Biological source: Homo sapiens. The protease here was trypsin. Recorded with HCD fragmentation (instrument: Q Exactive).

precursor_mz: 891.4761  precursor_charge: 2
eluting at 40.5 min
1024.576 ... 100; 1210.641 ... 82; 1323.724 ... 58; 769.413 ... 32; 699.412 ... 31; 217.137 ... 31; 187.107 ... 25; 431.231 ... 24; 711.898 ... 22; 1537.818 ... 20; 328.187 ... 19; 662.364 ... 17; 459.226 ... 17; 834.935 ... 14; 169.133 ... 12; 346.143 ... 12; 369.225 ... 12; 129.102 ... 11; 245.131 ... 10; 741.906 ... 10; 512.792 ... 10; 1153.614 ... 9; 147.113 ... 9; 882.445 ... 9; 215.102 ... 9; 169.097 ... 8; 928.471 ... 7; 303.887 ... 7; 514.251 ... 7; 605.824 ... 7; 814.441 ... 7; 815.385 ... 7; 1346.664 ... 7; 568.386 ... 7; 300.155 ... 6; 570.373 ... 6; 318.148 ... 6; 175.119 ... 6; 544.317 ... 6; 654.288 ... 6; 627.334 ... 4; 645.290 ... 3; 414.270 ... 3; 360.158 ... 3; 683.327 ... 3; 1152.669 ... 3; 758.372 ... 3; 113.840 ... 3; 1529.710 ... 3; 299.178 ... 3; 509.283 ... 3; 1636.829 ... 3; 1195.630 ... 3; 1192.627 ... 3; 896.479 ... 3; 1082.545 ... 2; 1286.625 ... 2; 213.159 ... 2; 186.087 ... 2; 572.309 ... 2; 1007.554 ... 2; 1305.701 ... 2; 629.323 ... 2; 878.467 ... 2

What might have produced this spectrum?
IMN[Deamidated]VIGEPIDERGPIK
Confidence: 0.99

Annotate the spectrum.
m/z 129.10: y_1-18
m/z 147.11: y_1
m/z 187.11: N[Deamidated]V-28 internal
m/z 213.16: VI internal
m/z 215.10: N[Deamidated]V internal
m/z 217.14: a_2
m/z 245.13: b_2
m/z 300.16: IGE internal
m/z 328.19: N[Deamidated]VI internal
m/z 346.14: MN[Deamidated]V internal
m/z 360.16: b_3
m/z 414.27: y_4
m/z 431.23: a_4
m/z 459.23: b_4
m/z 512.79: y_9^2+
m/z 544.32: a_5
m/z 570.37: y_5
m/z 572.31: b_5
m/z 605.82: y_11^2+
m/z 662.36: y_12^2+
m/z 699.41: y_6
m/z 711.90: y_13^2+
m/z 758.37: b_7
m/z 769.41: y_14^2+
m/z 814.44: y_7
m/z 834.94: y_15^2+
m/z 1007.55: y_9-17
m/z 1024.58: y_9
m/z 1153.61: y_10
m/z 1192.63: y_11-18
m/z 1210.64: y_11
m/z 1323.72: y_12
m/z 1537.82: y_14

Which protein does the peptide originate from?
ATP synthase F(1) complex subunit beta, mitochondrial (ATP5F1B, P06576), residues 144 to 159.

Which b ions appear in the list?
b2, b3, b4, b5 and b7.

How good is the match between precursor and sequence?
The error is -0.9 ppm relative to the theoretical m/z of 891.4769.